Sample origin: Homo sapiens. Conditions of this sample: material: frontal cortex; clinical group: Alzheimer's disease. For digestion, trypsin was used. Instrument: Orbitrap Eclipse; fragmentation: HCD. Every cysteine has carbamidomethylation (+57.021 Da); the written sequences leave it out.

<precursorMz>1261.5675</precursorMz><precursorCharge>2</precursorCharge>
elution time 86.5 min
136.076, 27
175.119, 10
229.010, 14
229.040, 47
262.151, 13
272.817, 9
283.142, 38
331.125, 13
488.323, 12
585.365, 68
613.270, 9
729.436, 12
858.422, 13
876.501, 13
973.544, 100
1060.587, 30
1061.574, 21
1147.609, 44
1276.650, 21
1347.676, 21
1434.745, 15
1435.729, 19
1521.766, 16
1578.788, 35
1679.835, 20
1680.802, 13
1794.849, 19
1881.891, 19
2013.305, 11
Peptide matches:
1) YFSGGESDTGSSAESSPFGSPLLSR | 0.99
Mods: none; Formula: C108H160N28O42; Theoretical neutral mass: 2521.1245 Da; Error: -1.6 ppm; Explained intensity: 78%; Bond coverage: 17 of 24; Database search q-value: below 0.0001; Taxon: Homo sapiens; Measured neutral mass: 2521.120 Da; Residues the ladder does not order: Y1-E6, G19-S20
Peak identities:
136.076, 27 immonium Y
175.119, 10 y1
229.010, 14 none
229.040, 47 none
262.151, 13 y2
272.817, 9 none
283.142, 38 a2
331.125, 13 int SGGE
488.323, 12 y4
585.365, 68 y5
613.270, 9 none
729.436, 12 y7
858.422, 13 none
876.501, 13 y8
973.544, 100 y9
1060.587, 30 y10
1061.574, 21 none
1147.609, 44 y11
1276.650, 21 y12
1347.676, 21 y13
1434.745, 15 y14
1435.729, 19 none
1521.766, 16 y15
1578.788, 35 y16
1679.835, 20 y17
1680.802, 13 none
1794.849, 19 y18
1881.891, 19 y19
2013.305, 11 none